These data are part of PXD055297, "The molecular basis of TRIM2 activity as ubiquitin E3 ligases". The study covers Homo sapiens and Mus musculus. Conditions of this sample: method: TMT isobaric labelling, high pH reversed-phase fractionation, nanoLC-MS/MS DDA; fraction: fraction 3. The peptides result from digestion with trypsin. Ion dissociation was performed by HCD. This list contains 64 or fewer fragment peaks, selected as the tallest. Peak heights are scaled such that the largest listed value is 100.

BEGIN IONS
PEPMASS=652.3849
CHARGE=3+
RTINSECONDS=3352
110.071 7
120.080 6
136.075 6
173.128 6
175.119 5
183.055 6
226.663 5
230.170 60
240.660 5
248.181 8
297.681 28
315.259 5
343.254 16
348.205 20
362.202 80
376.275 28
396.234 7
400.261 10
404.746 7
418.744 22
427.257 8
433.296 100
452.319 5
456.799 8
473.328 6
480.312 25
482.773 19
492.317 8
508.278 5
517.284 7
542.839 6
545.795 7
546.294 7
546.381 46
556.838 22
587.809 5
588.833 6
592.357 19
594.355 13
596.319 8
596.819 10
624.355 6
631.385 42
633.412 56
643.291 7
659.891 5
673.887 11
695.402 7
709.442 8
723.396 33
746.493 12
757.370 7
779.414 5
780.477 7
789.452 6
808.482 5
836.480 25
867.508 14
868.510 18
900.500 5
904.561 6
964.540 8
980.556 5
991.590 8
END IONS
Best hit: (+229.16)-LHNELQSGTLSLGK(+229.16)
Posterior probability: 0.99
Modified residues: a TMT 6/10/11-plex tag on the N-terminus and a TMT 6/10/11-plex tag on K14; Molecular formula: C80[13C]8H149N21[15N]2O26; Error: +3.9 ppm; Matched intensity: 67%; Protein match: RRP12-like protein (Rrp12, Q6P5B0); Location: 58-71; Organism: Mus musculus; Precursor neutral mass: 1954.133 Da; Order taken from the database: G8-T9
Annotated peaks: 376.275 -> y_1 +K(+229.16), 433.296 -> y_2 +G, 546.381 -> y_3 +L, 633.412 -> y_4 +S, 746.493 -> y_5 +L, 904.561 -> y_7 +GT, 991.590 -> y_8 +S, 343.254 -> b_1 +(+229.16)-L, 480.312 -> b_2 +H, 240.660 -> b_2^2, 594.355 -> b_3 +N, 297.681 -> b_3^2, 723.396 -> b_4 +E, 362.202 -> b_4^2, 836.480 -> b_5 +L, 418.744 -> b_5^2, 964.540 -> b_6 +Q, 482.773 -> b_6^2, 517.284 -> b_7-H2O^2, 545.795 -> b_8-H2O^2, 596.319 -> b_9-H2O^2, 315.259 -> a_1, 452.319 -> a_2, 695.402 -> a_4, 808.482 -> a_5, 110.071 -> immonium H, 230.170 -> whole tag, 546.294 -> b_8-H2O^2 13C, 596.819 -> b_9-H2O^2 13C